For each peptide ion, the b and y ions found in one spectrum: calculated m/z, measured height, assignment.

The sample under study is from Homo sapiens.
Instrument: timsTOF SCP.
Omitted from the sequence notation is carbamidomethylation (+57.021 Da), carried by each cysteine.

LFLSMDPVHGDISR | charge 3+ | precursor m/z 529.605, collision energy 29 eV
    peak 663.8271 1000 y12^2+
    peak 374.2438 899 b3
    peak 440.7354 885 y8^2+
    peak 342.6748 626 y6^2+
    peak 498.2489 604 y9^2+
    peak 547.2834 597 y5
    peak 262.1510 547 y2
    peak 607.2852 468 y11^2+
    peak 261.1598 410 b2
    peak 375.2350 374 y3
    peak 684.3423 324 y6
    peak 563.7691 295 y10^2+
    peak 783.4108 237 y7
    peak 880.4636 216 y8
    peak 392.2090 151 y7^2+
    peak 490.2620 130 y4

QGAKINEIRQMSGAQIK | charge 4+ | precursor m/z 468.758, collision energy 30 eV
    peak 505.7907 1000 b9^2+
    peak 569.8200 951 b10^2+
    peak 742.8856 743 b14^2+
    peak 678.8563 723 b12^2+
    peak 516.3140 683 y5
    peak 388.2554 574 y3
    peak 257.1244 544 b3
    peak 603.3461 485 y6
    peak 863.4568 416 b16^2+
    peak 734.3865 327 y7
    peak 630.8401 238 y11^2+
    peak 862.4451 218 y8
    peak 707.3670 89 b13^2+

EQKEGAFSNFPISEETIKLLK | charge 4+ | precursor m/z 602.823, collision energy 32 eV
    peak 373.2809 1000 y3
    peak 258.1085 921 b2
    peak 718.3463 863 b13^2+
    peak 715.5076 765 y6
    peak 501.3759 676 y4
    peak 844.5502 657 y7
    peak 1060.6249 608 y9
    peak 709.4187 598 y12^2+
    peak 395.6901 510 b7^2+
    peak 386.2034 500 b3
    peak 635.8845 480 y11^2+
    peak 643.3046 480 b6
    peak 587.3581 471 y10^2+
    peak 572.2675 461 b5
    peak 260.1969 451 y2
    peak 515.2460 431 b4
    peak 614.4600 392 y5
    peak 530.8160 382 y9^2+
    peak 1173.7089 382 y10
    peak 973.5928 373 y8
    peak 877.4050 245 b8
    peak 618.2882 235 b11^2+

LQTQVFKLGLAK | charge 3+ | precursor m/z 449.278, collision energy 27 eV
    peak 616.8717 1000 y11^2+
    peak 242.1499 943 b2
    peak 388.7551 932 y7^2+
    peak 501.3395 841 y5
    peak 875.5713 818 y8
    peak 218.1499 807 y2
    peak 315.2209 807 y6^2+
    peak 552.8424 716 y10^2+
    peak 508.3004 705 b9^2+
    peak 776.5029 682 y7
    peak 343.1976 580 b3
    peak 502.3186 557 y9^2+
    peak 388.2554 523 y4
    peak 1003.6299 477 y9
    peak 629.4344 227 y6
    peak 570.3246 114 b5

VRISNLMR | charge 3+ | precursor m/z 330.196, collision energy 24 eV
    peak 306.1594 1000 y2
    peak 620.3185 678 y5
    peak 419.2435 652 y3
    peak 256.1768 576 b2
    peak 570.3358 517 b5
    peak 456.2929 390 b4
    peak 533.2864 322 y4
    peak 367.2049 186 y6^2+